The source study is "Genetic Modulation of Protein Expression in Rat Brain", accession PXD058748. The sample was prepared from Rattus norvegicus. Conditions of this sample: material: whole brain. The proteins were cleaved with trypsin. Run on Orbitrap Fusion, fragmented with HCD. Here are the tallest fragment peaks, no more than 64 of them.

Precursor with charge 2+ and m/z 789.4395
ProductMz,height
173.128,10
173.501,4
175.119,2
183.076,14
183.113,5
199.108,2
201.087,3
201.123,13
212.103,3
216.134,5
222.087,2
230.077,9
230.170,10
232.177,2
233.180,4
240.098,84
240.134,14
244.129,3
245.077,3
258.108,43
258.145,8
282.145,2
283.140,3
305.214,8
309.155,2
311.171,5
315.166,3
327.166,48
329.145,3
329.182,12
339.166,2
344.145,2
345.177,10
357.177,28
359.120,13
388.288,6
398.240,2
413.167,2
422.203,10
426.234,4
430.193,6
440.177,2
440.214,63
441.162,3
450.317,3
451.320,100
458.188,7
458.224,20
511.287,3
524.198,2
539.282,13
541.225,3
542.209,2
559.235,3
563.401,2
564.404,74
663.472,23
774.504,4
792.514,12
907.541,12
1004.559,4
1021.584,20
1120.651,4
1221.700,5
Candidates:
1. (+42.01)-ASGVTVNDEVIK(+304.21) 99%
Modifications: acetylation on the N-terminus and a TMTpro tag on K12; Molecular formula: C62[13C]7H117N15[15N]2O24; Mass error: +0.7 ppm; Matched intensity: 82%; Cleavages seen: 10 of 11; Protein match: Cofilin 2, muscle (Predicted), isoform CRA_b (Cfl2, A6HBL2); Precursor neutral mass: 1576.864 Da
Fragment annotation: int. VT-CO 173.128 | b2-H2O 183.076 | int. VT-H2O 183.113 | b2 201.087 | int. VT 201.123 | int. ND 230.077 | b3-H2O 240.098 | int. GVT-H2O 240.134 | int. SGV 244.129 | int. DE 245.077 | b3 258.108 | int. GVT 258.145 | intact tag 305.214 | int. TVN 315.166 | int. VND 329.145 | a4 329.182 | b4-H2O 339.166 | int. DEV 344.145 | int. SGVT 345.177 | b4 357.177 | int. NDE 359.120 | int. TVND 430.193 | b5-H2O 440.214 | y1 451.320 | int. VNDE 458.188 | b5 458.224 | b6-H2O 539.282 | y2 564.404 | y3 663.472 | y4-H2O 774.504 | y4 792.514 | y5 907.541 | y6-NH3 1004.559 | y6 1021.584 | y7 1120.651 | y8 1221.700